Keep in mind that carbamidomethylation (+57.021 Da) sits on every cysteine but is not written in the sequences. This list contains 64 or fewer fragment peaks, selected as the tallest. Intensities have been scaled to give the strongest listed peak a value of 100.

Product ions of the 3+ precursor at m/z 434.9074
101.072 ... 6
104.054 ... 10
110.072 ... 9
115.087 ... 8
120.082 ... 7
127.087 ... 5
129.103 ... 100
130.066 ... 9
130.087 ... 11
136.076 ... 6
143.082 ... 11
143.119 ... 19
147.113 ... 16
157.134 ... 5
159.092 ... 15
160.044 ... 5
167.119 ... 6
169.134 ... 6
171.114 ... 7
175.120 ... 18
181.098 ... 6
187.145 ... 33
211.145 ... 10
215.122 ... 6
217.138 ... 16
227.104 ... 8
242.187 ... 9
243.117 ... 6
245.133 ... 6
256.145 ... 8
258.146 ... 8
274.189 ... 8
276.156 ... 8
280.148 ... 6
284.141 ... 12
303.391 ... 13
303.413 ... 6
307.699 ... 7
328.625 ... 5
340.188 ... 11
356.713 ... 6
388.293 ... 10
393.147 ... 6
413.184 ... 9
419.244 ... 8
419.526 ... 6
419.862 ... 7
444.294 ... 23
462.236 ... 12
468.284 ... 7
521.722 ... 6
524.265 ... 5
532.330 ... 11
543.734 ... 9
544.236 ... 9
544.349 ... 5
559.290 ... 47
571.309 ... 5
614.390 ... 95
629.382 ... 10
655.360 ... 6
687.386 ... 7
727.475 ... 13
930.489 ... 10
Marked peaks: 104.054: immonium M | 129.103: y1-H2O+ | 130.087: y1-NH3+ | 147.113: y1+ | 159.092: immonium W | 243.117: b2-NH3+ | 258.146: y2-H2O+ | 276.156: y2+ | 280.148: y4++ | 413.184: internal PWE | 462.236: y3+ | 559.290: y4+ | 687.386: y5+ | 930.489: y7+
Top hit: KMLGWKPWEK (99%)
Mods: none; Monoisotopic mass: 1301.6954 Da; Matched intensity: 33%; Source protein: NADH dehydrogenase (Ubiquinone) 13 kDa B subunit (ND-13B, Q9VTB4); Organism: Drosophila melanogaster; Neutral mass: 1301.700 Da

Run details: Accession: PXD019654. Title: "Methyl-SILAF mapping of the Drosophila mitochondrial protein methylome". The sample derives from Drosophila melanogaster. Digestion enzyme: trypsin. The method of fragmentation was HCD.